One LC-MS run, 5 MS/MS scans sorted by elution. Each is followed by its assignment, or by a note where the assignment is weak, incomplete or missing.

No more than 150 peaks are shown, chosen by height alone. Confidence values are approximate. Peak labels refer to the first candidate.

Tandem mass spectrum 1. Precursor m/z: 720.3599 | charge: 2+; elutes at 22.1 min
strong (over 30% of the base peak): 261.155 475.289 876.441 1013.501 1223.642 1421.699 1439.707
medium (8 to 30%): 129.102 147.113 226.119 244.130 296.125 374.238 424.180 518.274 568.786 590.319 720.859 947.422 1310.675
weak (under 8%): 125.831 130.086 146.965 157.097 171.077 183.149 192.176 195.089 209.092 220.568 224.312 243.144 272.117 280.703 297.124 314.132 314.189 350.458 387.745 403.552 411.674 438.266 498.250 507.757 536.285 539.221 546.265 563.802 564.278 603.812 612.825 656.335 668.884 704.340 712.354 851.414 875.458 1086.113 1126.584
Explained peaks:
- y_1-H2O, 129.102
- y_1-NH3, 130.086
- y_1, 147.113
- HG internal, 195.089
- y_2-H2O, 243.144
- y_2-NH3, 244.130
- y_2, 261.155
- b_3-H2O, 296.125
- b_3, 314.132
- y_3, 374.238
- y_4, 475.289
- y_9-H2O^2, 498.250
- a_5, 536.285
- b_5-H2O, 546.265
- y_10^2, 563.802
- b_5, 564.278
- y_5, 590.319
- y_11-NH3^2, 603.812
- b_7-H2O, 704.340
- y_8, 876.441
- b_9-H2O, 947.422
- y_9, 1013.501
- y_10, 1126.584
- y_11, 1223.642
- y_12, 1310.675
- precursor, 1439.707
Putative IDs:
* ESPLHGTQN(deam)TINK (0.99)
Explained intensity: 66% | Taxon: Gallus gallus | Observed mass: 1438.705 Da

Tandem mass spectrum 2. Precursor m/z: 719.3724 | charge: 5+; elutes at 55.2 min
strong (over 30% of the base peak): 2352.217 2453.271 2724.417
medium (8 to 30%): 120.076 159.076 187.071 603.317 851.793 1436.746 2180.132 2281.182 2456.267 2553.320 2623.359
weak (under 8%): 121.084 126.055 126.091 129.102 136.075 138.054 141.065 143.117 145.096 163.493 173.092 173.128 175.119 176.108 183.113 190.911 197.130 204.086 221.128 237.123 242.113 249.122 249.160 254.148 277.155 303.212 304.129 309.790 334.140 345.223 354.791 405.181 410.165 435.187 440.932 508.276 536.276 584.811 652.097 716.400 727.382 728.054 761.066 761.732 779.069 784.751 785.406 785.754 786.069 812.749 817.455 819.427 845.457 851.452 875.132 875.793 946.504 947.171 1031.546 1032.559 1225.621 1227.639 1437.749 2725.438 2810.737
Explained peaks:
- imm. Y, 136.075
- TA-CO internal, 145.096
- a_2, 159.076
- TA internal, 173.092
- y_1, 175.119
- b_2, 187.071
- FT-CO internal, 221.128
- FT internal, 249.122
- YI-CO internal, 249.160
- YI internal, 277.155
- y_2, 303.212
- b_3, 334.140
- b_4, 435.187
- y_10^2, 584.811
- y_19^3, 727.382
- y_20^3, 761.066
- y_21^3, 784.751
- y_23^3, 851.452
- y_23^3 isotope, 851.793
- y_24^3, 875.132
- y_26^3, 946.504
- y_9, 1031.546
- y_19, 2180.132
- y_20, 2281.182
- y_21, 2352.217
- y_22, 2453.271
- y_24, 2623.359
- y_25, 2724.417
- y_25 isotope, 2725.438
Putative IDs:
* GEFTGTYITAVTATSNEIK(me)ESPLHGTQNTINKR (0.20)
* GEFTGTYITAVTATSNE(me)IKESPLHGTQNTINKR (0.10)
* GEFTGTYITAVTATSNEIKE(me)SPLHGTQNTINKR (0.10)
The site of the modification is ambiguous.
Observed mass: 3591.826 Da

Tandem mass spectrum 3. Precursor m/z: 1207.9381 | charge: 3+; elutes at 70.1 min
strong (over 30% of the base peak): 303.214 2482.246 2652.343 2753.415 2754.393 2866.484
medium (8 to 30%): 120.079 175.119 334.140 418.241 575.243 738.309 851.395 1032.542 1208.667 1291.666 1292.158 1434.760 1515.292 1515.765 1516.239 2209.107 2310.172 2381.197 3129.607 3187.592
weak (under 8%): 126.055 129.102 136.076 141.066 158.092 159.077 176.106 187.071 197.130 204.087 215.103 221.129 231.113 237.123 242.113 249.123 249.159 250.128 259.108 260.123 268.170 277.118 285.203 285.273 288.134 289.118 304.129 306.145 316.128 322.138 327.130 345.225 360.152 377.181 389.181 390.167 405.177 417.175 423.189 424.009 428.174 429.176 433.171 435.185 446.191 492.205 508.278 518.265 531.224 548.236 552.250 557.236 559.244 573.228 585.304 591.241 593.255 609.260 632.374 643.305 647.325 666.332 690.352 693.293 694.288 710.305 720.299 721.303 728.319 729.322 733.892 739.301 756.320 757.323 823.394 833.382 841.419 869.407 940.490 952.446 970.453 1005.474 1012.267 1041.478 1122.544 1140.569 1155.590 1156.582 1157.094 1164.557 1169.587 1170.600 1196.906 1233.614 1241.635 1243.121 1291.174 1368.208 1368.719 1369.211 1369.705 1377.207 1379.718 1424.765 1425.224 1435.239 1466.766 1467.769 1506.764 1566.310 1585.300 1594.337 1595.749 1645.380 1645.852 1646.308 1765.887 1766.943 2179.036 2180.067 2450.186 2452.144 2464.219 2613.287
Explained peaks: none made
Putative IDs: not identified
Observed mass: 3620.792 Da

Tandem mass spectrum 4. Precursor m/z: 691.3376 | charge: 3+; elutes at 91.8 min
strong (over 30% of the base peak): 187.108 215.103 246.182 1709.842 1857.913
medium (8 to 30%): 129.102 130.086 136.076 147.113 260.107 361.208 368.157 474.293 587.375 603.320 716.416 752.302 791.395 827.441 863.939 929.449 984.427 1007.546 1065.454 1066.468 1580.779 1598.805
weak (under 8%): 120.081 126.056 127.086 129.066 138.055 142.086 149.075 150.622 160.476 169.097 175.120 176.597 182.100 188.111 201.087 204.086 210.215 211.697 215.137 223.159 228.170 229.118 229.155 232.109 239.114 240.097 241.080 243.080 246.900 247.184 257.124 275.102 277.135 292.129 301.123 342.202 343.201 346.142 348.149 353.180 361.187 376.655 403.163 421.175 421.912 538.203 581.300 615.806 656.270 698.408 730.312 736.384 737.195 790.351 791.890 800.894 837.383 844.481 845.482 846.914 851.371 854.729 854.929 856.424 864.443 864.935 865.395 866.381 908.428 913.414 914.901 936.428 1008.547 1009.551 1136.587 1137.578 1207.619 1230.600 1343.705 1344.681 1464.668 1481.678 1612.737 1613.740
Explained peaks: none made
Putative IDs: none found
Observed mass: 2070.991 Da

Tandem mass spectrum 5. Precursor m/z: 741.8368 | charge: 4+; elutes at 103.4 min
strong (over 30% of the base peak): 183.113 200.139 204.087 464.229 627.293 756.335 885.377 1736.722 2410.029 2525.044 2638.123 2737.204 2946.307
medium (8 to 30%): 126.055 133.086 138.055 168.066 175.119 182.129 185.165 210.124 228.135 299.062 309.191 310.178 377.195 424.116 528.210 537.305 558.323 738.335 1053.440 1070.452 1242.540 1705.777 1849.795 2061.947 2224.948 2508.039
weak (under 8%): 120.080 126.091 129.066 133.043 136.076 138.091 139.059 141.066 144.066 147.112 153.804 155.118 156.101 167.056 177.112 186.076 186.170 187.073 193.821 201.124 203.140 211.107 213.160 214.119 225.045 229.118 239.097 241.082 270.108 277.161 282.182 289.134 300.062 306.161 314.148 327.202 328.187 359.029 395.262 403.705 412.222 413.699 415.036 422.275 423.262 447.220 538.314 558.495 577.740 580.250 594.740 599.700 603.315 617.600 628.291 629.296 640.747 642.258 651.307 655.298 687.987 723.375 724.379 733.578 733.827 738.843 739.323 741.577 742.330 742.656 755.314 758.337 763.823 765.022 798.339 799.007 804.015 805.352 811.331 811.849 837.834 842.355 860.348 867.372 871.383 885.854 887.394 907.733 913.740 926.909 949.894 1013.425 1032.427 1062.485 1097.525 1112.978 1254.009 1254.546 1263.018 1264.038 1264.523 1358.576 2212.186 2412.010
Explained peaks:
- AG internal, 129.066
- imm. C(cam), 133.043
- imm. Y, 136.076
- y_1, 175.119
- VI-CO internal, 185.165
- VI-CO internal isotope, 186.170
- GE internal, 187.073
- a_2, 200.139
- ID-CO internal, 201.124
- b_2-H2O, 210.124
- b_2-NH3, 211.107
- VI internal, 213.160
- b_2, 228.135
- ID internal, 229.118
- y_2-NH3, 289.134
- y_2, 306.161
- b_3-H2O, 309.191
- b_3-NH3, 310.178
- y_5^2, 314.148
- b_3, 327.202
- VID internal, 328.187
- y_3, 377.195
- b_4-H2O, 422.275
- b_4-NH3, 423.262
- y_4, 464.229
- b_5-H2O, 537.305
- y_5, 627.293
- y_5 isotope, 628.291
- b_7-H2O, 723.375
- b_7-H2O isotope, 724.379
- y_6, 756.335
- y_15-NH3^2, 860.348
- y_7-H2O, 867.372
- y_7, 885.377
- y_8, 1013.425
- y_9-NH3, 1053.440
- y_9, 1070.452
- b_10-H2O, 1097.525
- y_11, 1242.540
- y_22-H2O^2, 1254.009
- y_22^2, 1263.018
- b_15-NH3, 1705.777
- y_15, 1736.722
- y_16, 1849.795
- b_19-H2O, 2061.947
- y_21, 2410.029
- y_22-NH3, 2508.039
- y_22, 2525.044
- y_23, 2638.123
- y_24, 2737.204
Putative IDs:
* QVVIDGETC(cam)LLDILDTAGQEEYSAMR and a calcium ion in place of two protons (+37.947 Da), position not fixed by the fragments (0.90)
Observed mass: 2963.318 Da

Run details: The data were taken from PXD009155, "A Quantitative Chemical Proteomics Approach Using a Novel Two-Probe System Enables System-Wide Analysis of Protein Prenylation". Species listed for the study: Homo sapiens and Mus musculus. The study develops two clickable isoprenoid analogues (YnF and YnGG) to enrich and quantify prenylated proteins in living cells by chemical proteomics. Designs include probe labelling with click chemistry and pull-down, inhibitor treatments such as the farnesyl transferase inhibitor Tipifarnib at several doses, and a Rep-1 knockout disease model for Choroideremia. The proteins were cleaved with trypsin. Measured on Q Exactive.